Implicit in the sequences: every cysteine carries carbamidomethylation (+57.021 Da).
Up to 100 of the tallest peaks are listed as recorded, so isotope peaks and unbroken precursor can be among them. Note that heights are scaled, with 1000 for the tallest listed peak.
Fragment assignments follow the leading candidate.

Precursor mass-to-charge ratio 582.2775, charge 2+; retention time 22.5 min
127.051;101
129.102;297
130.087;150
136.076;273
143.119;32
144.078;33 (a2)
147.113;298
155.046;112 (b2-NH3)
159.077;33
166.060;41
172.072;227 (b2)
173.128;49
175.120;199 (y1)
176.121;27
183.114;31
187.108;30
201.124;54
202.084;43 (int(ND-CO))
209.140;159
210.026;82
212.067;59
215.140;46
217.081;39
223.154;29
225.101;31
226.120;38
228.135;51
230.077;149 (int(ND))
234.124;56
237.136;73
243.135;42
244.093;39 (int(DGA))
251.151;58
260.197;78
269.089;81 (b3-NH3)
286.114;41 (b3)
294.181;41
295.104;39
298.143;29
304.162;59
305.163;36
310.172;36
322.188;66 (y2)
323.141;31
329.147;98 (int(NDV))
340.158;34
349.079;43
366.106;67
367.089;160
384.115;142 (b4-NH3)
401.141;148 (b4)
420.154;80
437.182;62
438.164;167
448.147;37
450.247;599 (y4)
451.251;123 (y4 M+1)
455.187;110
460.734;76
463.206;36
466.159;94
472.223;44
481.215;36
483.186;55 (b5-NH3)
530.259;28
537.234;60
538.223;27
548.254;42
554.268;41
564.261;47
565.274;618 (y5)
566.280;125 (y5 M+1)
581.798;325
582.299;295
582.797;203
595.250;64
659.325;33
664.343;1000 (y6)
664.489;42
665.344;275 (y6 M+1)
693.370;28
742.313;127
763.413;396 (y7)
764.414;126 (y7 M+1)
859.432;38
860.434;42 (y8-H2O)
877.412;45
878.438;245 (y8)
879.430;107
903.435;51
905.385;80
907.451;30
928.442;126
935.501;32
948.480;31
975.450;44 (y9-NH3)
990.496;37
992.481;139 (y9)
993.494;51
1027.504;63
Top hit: GNNDVVDGAFR
Assignment confidence: very strong
Also possible: none close
Molecular formula: C48H74N16O18
Calculated monoisotopic mass: 1162.5367 Da
Matched intensity: 48%
Cleavages seen: 8 of 10

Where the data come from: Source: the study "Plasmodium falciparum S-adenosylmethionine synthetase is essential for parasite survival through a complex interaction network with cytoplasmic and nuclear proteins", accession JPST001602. Experimental condition: organism: Plasmodium falciparum; strain: NF54; extract: streptavidin pull-down of biotinylated proteins; method: nanoLC-MS/MS Orbitrap Exploris 480 DDA positive mode. Enzyme: trypsin. Fragmentation was done with HCD.